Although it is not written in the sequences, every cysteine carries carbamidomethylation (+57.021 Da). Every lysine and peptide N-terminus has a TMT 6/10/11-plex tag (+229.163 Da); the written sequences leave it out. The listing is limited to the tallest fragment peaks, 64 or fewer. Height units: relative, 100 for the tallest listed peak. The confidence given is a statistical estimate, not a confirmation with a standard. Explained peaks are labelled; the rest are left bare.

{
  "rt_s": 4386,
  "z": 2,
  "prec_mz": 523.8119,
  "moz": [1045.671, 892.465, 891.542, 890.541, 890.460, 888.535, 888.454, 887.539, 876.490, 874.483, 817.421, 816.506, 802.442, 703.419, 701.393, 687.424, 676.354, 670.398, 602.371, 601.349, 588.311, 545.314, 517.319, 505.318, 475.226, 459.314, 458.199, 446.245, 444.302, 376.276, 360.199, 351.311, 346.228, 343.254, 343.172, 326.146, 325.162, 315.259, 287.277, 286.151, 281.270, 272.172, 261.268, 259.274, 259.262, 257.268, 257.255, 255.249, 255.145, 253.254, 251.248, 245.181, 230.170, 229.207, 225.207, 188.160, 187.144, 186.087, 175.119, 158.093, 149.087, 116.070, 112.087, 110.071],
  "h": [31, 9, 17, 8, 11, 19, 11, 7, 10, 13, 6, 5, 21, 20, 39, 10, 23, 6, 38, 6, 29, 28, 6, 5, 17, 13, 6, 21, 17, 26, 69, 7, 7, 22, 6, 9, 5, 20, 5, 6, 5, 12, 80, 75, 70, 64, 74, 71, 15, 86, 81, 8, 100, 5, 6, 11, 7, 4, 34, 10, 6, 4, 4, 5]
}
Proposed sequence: no reliable match

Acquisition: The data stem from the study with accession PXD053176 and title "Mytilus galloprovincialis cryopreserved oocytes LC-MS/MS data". This one is from Mytilus galloprovincialis. Recorded for this sample: material: oocytes; multiplexed conditions: seawater control, DMSO 1.5 M, ethylene glycol 1.5 M, each cryoprotectant with flash freezing or monitored slow freezing; fraction: 4. The peptides come from proteins digested with trypsin. Instrument | LTQ Orbitrap Elite.